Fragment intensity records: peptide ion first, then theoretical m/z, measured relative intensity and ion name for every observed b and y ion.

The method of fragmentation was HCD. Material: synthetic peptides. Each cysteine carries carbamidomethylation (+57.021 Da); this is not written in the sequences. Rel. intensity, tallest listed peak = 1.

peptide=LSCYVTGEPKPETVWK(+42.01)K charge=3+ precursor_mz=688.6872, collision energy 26
147.113;0.08 [y(1)]
201.123;0.23 [b(2)]
317.218;0.05 [y(2)]
361.154;0.16 [b(3)]
465.258;0.10 [y(7)++]
503.298;0.04 [y(3)]
524.217;0.09 [b(4)]
577.832;0.29 [y(9)++]
623.286;0.03 [b(5)]
670.864;0.37 [y(11)++]
703.414;0.03 [y(5)]
721.388;1.00 [y(12)++]
770.922;0.80 [y(13)++]
852.454;0.76 [y(14)++]
929.509;0.25 [y(7)]
932.469;0.91 [y(15)++]
975.985;0.65 [y(16)++]
1154.657;0.14 [y(9)]

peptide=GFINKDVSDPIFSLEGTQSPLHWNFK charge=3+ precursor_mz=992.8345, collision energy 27
147.113;0.20 [y(1)]
205.097;0.27 [b(2)]
294.181;0.27 [y(2)]
318.181;0.20 [b(3)]
408.224;0.53 [y(3)]
432.224;0.13 [b(4)]
471.253;0.13 [y(7)++]
488.740;0.13 [b(9)++]
514.769;0.13 [y(8)++]
537.267;0.53 [b(10)++]
560.319;0.07 [b(5)]
593.809;0.20 [b(11)++]
594.303;0.93 [y(4)]
629.322;0.13 [y(10)++]
657.833;0.27 [y(11)++]
667.343;0.13 [b(12)++]
675.346;0.27 [b(6)]
710.859;0.13 [b(13)++]
722.354;0.13 [y(12)++]
731.362;0.53 [y(5)]
774.414;0.40 [b(7)]
778.896;0.13 [y(13)++]
822.412;0.20 [y(14)++]
844.446;0.07 [y(6)]
860.433;0.07 [b(16)++]
861.446;0.20 [b(8)]
895.947;0.27 [y(15)++]
941.499;0.80 [y(7)]
976.473;1.00 [b(9)]
1001.015;0.53 [y(17)++]
1018.502;0.07 [b(19)++]
1028.531;0.67 [y(8)]
1058.529;0.07 [y(18)++]
1102.045;0.20 [y(19)++]
1151.579;0.13 [y(20)++]
1156.590;0.27 [y(9)]
1186.610;0.53 [b(11)]
1192.100;0.20 [b(22)++]
1209.092;0.27 [y(21)++]
1257.637;0.20 [y(10)]
1273.140;0.13 [y(22)++]
1314.659;0.73 [y(11)]
1330.161;0.07 [y(23)++]
1333.679;0.20 [b(12)]
1420.711;0.13 [b(13)]
1443.702;0.40 [y(12)]
1556.786;0.13 [y(13)]
1643.818;0.20 [y(14)]
1662.837;0.07 [b(15)]
1790.886;0.07 [y(15)]

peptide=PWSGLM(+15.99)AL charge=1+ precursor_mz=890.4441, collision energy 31
284.139;1.00 [b(2)]
350.174;0.43 [y(3)]
371.171;0.50 [b(3)]
428.193;0.65 [b(4)]
520.280;0.09 [y(5)]
541.277;0.70 [b(5)]
607.312;0.21 [y(6)]
688.312;0.29 [b(6)]
759.349;0.33 [b(7)]